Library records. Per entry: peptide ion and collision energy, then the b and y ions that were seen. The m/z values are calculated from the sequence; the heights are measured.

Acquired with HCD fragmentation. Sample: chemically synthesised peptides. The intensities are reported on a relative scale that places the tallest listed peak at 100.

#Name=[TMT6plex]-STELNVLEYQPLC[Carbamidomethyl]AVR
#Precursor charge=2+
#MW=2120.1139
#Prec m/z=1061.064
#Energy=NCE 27
peak 175.119 / 54.0 y1
peak 274.187 / 9.0 y2
peak 317.202 / 39.0 b1
peak 345.224 / 13.0 y3
peak 418.250 / 24.0 b2
peak 505.255 / 14.0 y4
peak 547.292 / 90.0 b3
peak 660.377 / 64.0 b4
peak 715.392 / 100.0 y6
peak 774.419 / 62.0 b5
peak 843.451 / 35.0 y7
peak 873.488 / 92.0 b6
peak 986.572 / 57.0 b7
peak 1006.514 / 67.0 y8
peak 1115.615 / 60.0 b8
peak 1135.556 / 50.0 y9
peak 1248.641 / 52.0 y10
peak 1278.678 / 24.0 b9
peak 1347.709 / 17.0 y11
peak 1406.736 / 41.0 b10
peak 1461.752 / 24.0 y12
peak 1574.836 / 17.0 y13
peak 1616.873 / 4.0 b12
peak 1804.926 / 5.0 y15
//

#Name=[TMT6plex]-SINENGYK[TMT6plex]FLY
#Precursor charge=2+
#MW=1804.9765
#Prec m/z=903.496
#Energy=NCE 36
peak 295.165 / 2.0 y2
peak 317.202 / 66.0 b1
peak 430.286 / 32.0 b2
peak 544.329 / 35.0 b3
peak 673.372 / 38.0 b4
peak 682.882 / 100.0 b8^2
peak 756.417 / 72.0 b9^2
peak 787.415 / 29.0 b5
peak 799.492 / 42.0 y4
peak 812.959 / 39.0 b10^2
peak 844.436 / 34.0 b6
peak 962.555 / 12.0 y5
peak 1007.500 / 37.0 b7
peak 1019.576 / 24.0 y6
peak 1133.619 / 18.0 y7
peak 1262.662 / 9.0 y8
peak 1376.705 / 20.0 y9
peak 1489.789 / 8.0 y10
//

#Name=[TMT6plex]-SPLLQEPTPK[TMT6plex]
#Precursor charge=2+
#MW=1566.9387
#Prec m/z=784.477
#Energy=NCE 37
peak 317.202 / 52.0 b1
peak 376.276 / 9.0 y1
peak 414.255 / 2.0 b2
peak 473.328 / 100.0 y2
peak 527.339 / 33.0 b3
peak 574.376 / 6.0 y3
peak 626.379 / 2.0 y9^2
peak 640.423 / 27.0 b4
peak 671.429 / 66.0 y4
peak 768.482 / 24.0 b5
peak 800.472 / 12.0 y5
peak 897.524 / 28.0 b6
peak 928.530 / 10.0 y6
peak 994.577 / 3.0 b7
peak 1041.614 / 7.0 y7
peak 1095.625 / 6.0 b8
peak 1154.698 / 1.0 y8
peak 1251.751 / 10.0 y9
//

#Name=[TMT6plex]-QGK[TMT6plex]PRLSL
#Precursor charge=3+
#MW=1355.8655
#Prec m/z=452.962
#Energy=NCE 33
peak 132.102 / 14.0 y1
peak 219.134 / 25.0 y2
peak 332.218 / 2.0 y3
peak 358.229 / 10.0 b1
peak 386.758 / 100.0 b3^2
peak 435.284 / 5.0 b4^2
peak 471.819 / 2.0 y6^2
peak 500.329 / 21.0 y7^2
peak 513.335 / 2.0 b5^2
peak 585.372 / 10.0 y5
peak 999.651 / 1.0 y7
//

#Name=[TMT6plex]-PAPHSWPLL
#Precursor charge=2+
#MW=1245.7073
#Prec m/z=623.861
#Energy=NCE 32
peak 132.102 / 4.0 y1
peak 245.186 / 14.0 y2
peak 316.690 / 18.0 b4^2
peak 342.239 / 100.0 y3
peak 360.206 / 56.0 b5^2
peak 398.260 / 26.0 b2
peak 453.245 / 44.0 b6^2
peak 495.313 / 5.0 b3
peak 501.772 / 19.0 b7^2
peak 528.318 / 14.0 y4
peak 558.314 / 27.0 b8^2
peak 632.372 / 34.0 b4
peak 719.404 / 56.0 b5
peak 905.483 / 61.0 b6
//

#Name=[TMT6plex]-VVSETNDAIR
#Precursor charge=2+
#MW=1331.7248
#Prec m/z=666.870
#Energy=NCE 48
peak 175.119 / 100.0 y1
peak 288.203 / 9.0 y2
peak 329.239 / 57.0 b1
peak 359.240 / 63.0 y3
peak 428.307 / 24.0 b2
peak 474.267 / 3.0 y4
peak 515.339 / 13.0 b3
peak 588.310 / 2.0 y5
peak 644.382 / 14.0 b4
peak 689.358 / 5.0 y6
peak 745.429 / 5.0 b5
peak 859.472 / 2.0 b6
peak 905.432 / 2.0 y8
peak 974.499 / 9.0 b7
peak 1004.501 / 3.0 y9
//

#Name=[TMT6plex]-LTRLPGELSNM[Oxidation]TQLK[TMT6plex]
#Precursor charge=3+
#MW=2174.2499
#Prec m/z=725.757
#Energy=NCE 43
peak 300.705 / 39.0 b3^2
peak 343.254 / 34.0 b1
peak 357.247 / 3.0 b4^2
peak 376.276 / 100.0 y1
peak 405.774 / 1.0 b5^2
peak 434.284 / 5.0 b6^2
peak 444.302 / 11.0 b2
peak 489.360 / 46.0 y2
peak 498.806 / 39.0 b7^2
peak 598.864 / 11.0 b9^2
peak 600.403 / 28.0 b3
peak 617.418 / 30.0 y3
peak 655.885 / 18.0 b10^2
peak 713.487 / 3.0 b4
peak 718.466 / 12.0 y4
peak 867.561 / 1.0 b6
peak 996.604 / 9.0 b7
peak 1109.688 / 2.0 b8
peak 1196.720 / 2.0 b9
peak 1310.763 / 3.0 b10
//

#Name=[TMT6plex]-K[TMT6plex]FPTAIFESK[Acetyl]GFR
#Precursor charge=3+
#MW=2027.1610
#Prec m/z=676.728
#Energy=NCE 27
peak 175.119 / 16.0 y1
peak 294.218 / 13.0 b1^2
peak 367.752 / 83.0 b2^2
peak 379.209 / 8.0 y3
peak 466.802 / 25.0 b4^2
peak 502.321 / 56.0 b5^2
peak 558.863 / 100.0 b6^2
peak 632.397 / 31.0 b7^2
peak 636.346 / 40.0 y5
peak 647.843 / 13.0 y11^2
peak 696.918 / 74.0 b8^2
peak 721.377 / 9.0 y12^2
peak 734.497 / 9.0 b2
peak 740.434 / 15.0 b9^2
peak 765.389 / 17.0 y6
peak 825.487 / 13.0 b10^2
peak 853.998 / 19.0 b11^2
peak 912.457 / 33.0 y7
peak 927.532 / 8.0 b12^2
peak 1025.542 / 10.0 y8
peak 1096.579 / 9.0 y9
peak 1294.679 / 19.0 y11
//

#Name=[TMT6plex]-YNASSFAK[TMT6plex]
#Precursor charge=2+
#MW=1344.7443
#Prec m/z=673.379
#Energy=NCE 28
peak 376.276 / 84.0 y1
peak 393.234 / 100.0 b1
peak 447.313 / 51.0 y2
peak 507.276 / 63.0 b2
peak 578.314 / 60.0 b3
peak 594.381 / 48.0 y3
peak 681.413 / 64.0 y4
peak 752.378 / 42.0 b5
peak 768.445 / 71.0 y5
peak 839.482 / 42.0 y6
peak 899.446 / 37.0 b6
peak 953.525 / 80.0 y7
peak 970.483 / 38.0 b7
//

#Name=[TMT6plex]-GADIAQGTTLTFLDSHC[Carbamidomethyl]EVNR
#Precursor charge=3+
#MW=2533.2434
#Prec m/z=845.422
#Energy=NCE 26
peak 120.081 / 14.5 imm(F)
peak 175.119 / 31.3 y1
peak 289.162 / 20.5 y2
peak 388.230 / 16.9 y3
peak 407.685 / 18.1 y6^2
peak 451.201 / 55.4 y7^2
peak 473.256 / 30.1 b3
peak 508.714 / 16.9 y8^2
peak 517.273 / 15.7 y4
peak 565.256 / 31.3 y9^2
peak 586.340 / 68.7 b4
peak 638.791 / 32.5 y10^2
peak 657.377 / 49.4 b5
peak 677.304 / 43.4 y5
peak 689.314 / 38.5 y11^2
peak 745.856 / 26.5 y12^2
peak 785.435 / 51.8 b6
peak 796.380 / 19.3 y13^2
peak 814.362 / 26.5 y6
peak 842.457 / 30.1 b7
peak 875.415 / 7.2 y15^2
peak 901.394 / 55.4 y7
peak 929.481 / 16.9 b16^2
peak 943.505 / 47.0 b8
peak 1009.496 / 10.8 b17^2
peak 1016.421 / 100.0 y8
peak 1031.505 / 9.6 y18^2
peak 1044.552 / 38.5 b9
peak 1123.552 / 16.9 b19^2
peak 1124.537 / 10.8 y20^2
peak 1129.505 / 68.7 y9
peak 1157.636 / 21.7 b10
peak 1180.573 / 21.7 b20^2
peak 1258.684 / 15.7 b11
peak 1276.574 / 72.3 y10
peak 1377.622 / 73.5 y11
peak 1490.706 / 13.3 y12
peak 1591.753 / 10.8 y13
//

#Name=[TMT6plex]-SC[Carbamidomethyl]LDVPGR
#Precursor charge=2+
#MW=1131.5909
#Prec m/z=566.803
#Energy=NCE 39
peak 175.119 / 40.0 y1
peak 232.140 / 2.0 y2
peak 317.202 / 7.0 b1
peak 329.193 / 19.0 y3
peak 428.262 / 91.0 y4
peak 477.233 / 12.0 b2
peak 543.289 / 2.0 y5
peak 590.317 / 6.0 b3
peak 656.373 / 2.0 y6
peak 705.344 / 100.0 b4
peak 804.412 / 17.0 b5
peak 816.403 / 4.0 y7
peak 958.487 / 5.0 b7
//